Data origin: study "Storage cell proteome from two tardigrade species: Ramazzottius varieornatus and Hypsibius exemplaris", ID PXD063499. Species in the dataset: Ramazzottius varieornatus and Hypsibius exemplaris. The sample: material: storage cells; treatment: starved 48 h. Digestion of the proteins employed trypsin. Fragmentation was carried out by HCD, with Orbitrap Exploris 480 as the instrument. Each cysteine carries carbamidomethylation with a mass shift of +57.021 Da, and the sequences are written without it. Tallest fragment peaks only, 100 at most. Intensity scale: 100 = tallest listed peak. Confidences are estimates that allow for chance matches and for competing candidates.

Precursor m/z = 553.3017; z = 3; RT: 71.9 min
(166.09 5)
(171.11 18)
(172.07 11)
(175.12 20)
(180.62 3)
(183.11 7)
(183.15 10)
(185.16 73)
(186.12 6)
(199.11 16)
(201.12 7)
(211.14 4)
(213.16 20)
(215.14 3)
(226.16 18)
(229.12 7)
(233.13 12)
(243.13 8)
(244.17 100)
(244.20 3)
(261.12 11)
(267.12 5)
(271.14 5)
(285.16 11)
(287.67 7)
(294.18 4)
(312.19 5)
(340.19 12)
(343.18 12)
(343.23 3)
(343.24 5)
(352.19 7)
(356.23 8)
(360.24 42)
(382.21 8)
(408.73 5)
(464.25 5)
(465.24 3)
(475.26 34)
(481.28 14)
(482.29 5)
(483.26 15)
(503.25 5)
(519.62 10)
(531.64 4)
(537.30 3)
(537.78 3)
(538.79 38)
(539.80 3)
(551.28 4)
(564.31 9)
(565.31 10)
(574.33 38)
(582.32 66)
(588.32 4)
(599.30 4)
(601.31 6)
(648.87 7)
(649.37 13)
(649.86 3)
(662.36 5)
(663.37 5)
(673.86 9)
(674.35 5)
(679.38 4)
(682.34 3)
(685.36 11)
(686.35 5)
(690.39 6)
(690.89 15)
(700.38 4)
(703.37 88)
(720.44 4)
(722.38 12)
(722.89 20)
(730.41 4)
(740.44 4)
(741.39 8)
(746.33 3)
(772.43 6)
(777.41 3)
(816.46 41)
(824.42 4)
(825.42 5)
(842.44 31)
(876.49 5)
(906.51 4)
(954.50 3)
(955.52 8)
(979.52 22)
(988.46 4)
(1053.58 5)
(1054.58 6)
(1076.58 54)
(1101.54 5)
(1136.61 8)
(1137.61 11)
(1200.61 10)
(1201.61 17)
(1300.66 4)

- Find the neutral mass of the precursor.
  1656.883 Da, calculated as (m/z − 1.00728) × 3.

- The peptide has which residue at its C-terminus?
  Arginine [R].

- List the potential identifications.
  - TPLGNVPYIEVDGKR - secure

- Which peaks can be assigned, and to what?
  a2 (171.11) | internal GN (172.07) | y1 (175.12) | y3++ (180.62) | internal PL-CO (183.15) | internal GK (186.12) | b2 (199.11) | internal EV-CO (201.12) | internal PL (211.14) | internal IE-CO (215.14) | internal EV (229.12) | internal PY-CO (233.13) | internal IE (243.13) | internal PY (261.12) | internal GNV (271.14) | internal LGN (285.16) | y5++ (287.67) | b3-H2O (294.18) | b3 (312.19) | y6-H2O++ (343.18) | y6++ (352.19) | y3 (360.24) | internal PLGN (382.21) | y7++ (408.73) | y4 (475.26) | internal PLGNV (481.28) | b5 (483.26) | internal PYIE (503.25) | y14+++ (519.62) | y9++ (538.79) | b6-H2O (564.31) | y5 (574.33) | b6 (582.32) | y10++ (588.32) | b7-NH3 (662.36) | y12++ (673.86) | b7 (679.38) | y6-H2O (685.36) | y6-NH3 (686.35) | y6 (703.37) | y7 (816.46) | b8-H2O (824.42) | b8-NH3 (825.42) | b8 (842.44) | b9 (955.52) | y8 (979.52) | y9 (1076.58)